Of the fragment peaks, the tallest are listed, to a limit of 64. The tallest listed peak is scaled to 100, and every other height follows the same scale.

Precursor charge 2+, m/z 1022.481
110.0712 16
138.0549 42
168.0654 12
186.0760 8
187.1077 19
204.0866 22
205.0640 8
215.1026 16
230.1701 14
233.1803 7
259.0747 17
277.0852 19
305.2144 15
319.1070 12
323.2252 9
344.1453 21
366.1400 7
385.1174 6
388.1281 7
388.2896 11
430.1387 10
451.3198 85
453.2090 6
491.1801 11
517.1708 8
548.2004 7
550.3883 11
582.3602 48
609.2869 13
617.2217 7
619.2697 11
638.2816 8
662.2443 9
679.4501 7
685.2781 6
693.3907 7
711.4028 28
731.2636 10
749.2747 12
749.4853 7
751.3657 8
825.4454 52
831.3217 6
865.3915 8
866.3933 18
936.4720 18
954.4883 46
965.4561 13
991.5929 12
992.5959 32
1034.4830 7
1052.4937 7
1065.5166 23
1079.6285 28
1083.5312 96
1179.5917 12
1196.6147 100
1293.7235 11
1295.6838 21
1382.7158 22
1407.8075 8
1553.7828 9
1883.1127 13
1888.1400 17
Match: DVEM(+15.99)GNSVIEENEMK(+304.21)
Match confidence: almost certain, 99%
Could also be: none
Molecular formula: C77[13C]7H139N19[15N]2O33S2 | Theoretical neutral mass: 2042.9461 Da | Share of listed intensity explained: 64% | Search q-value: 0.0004 | Protein: Excitatory amino acid transporter 1 (Slc1a3, P24942) | Residues: 506-520 | Measured neutral mass: 2042.947 Da | Residues whose order the peaks leave open: D1-V2
Peak annotations:
110.0712 16 ?
138.0549 42 ?
168.0654 12 ?
186.0760 8 ?
187.1077 19 a2+
204.0866 22 ?
205.0640 8 M(+15.99)G internal
215.1026 16 b2+
230.1701 14 ?
233.1803 7 ?
259.0747 17 EM(+15.99)-H2O internal
277.0852 19 EM(+15.99) internal
305.2144 15 whole tag
319.1070 12 M(+15.99)GN internal
323.2252 9 ?
344.1453 21 b3+
366.1400 7 ?
385.1174 6 ?
388.1281 7 ?
388.2896 11 ?
430.1387 10 ?
451.3198 85 y1+
453.2090 6 ?
491.1801 11 b4+
517.1708 8 ?
548.2004 7 b5+
550.3883 11 ?
582.3602 48 y2+
609.2869 13 ?
617.2217 7 ?
619.2697 11 ?
638.2816 8 ?
662.2443 9 b6+
679.4501 7 ?
685.2781 6 b7-CH4SO+
693.3907 7 y3-H2O+
711.4028 28 y3+
731.2636 10 b7-H2O+
749.2747 12 b7+
749.4853 7 ?
751.3657 8 ?
825.4454 52 y4+
831.3217 6 b8-NH3+
865.3915 8 ?
866.3933 18 ?
936.4720 18 y5-H2O+
954.4883 46 y5+
965.4561 13 ?
991.5929 12 ?
992.5959 32 ?
1034.4830 7 ?
1052.4937 7 ?
1065.5166 23 y6-H2O+
1079.6285 28 ?
1083.5312 96 y6+
1179.5917 12 y7-NH3+
1196.6147 100 y7+
1293.7235 11 ?
1295.6838 21 y8+
1382.7158 22 y9+
1407.8075 8 ?
1553.7828 9 y11+
1883.1127 13 ?
1888.1400 17 ?

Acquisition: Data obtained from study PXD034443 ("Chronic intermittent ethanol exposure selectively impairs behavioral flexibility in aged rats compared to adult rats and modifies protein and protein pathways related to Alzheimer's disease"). The specimen is from Rattus norvegicus. Digestion of the proteins employed trypsin. Instrument = Q Exactive HF.